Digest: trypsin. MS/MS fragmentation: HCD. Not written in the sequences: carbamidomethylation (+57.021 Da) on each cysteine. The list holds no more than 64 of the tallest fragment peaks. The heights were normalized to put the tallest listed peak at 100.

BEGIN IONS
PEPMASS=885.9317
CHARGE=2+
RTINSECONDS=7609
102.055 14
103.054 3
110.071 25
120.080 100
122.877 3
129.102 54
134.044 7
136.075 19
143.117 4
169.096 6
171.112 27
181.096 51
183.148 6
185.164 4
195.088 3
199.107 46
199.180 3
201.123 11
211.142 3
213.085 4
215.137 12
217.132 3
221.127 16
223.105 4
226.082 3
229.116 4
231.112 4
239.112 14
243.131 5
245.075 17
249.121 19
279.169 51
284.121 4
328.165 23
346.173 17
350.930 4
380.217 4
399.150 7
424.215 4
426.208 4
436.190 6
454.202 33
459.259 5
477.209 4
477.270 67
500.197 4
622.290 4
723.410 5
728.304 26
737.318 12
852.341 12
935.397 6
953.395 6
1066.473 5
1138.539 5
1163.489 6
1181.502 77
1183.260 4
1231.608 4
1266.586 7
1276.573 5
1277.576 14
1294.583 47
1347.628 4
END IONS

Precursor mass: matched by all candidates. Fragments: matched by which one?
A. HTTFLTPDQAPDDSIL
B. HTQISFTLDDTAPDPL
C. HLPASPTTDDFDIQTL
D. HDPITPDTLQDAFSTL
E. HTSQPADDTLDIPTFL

E, which is HTSQPADDTLDIPTFL.

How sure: 99%
Fragment assignments: immonium F (120.080) | b11 (1181.502) | y4 (477.270) | int. PT-H2O (181.096) | y2 (279.169) | b12 (1294.583) | int. PT (199.107) | b4 (454.202) | int. PT-CO (171.112) | immonium H (110.071) | int. PTF-H2O (328.165) | int. TF (249.121) | int. PTF (346.173) | int. TF-CO (221.127) | b2 (239.112) | b8 (852.341) | int. TL (215.137) | b7 (737.318) | int. LD-CO (201.123) | a12 (1266.586) | int. PADD (399.150) | b9 (953.395) | b4-H2O (436.190) | int. PA (169.096) | int. IP-CO (183.148) | b11-H2O (1163.489) | y4-H2O (459.259) | b10 (1066.473) | b12-H2O (1276.573) | b6 (622.290) | int. PADDT (500.197) | int. TF-H2O (231.112) | int. LD (229.116) | y3 (380.217) | int. PAD (284.121) | a4 (426.208) | int. IP (211.142)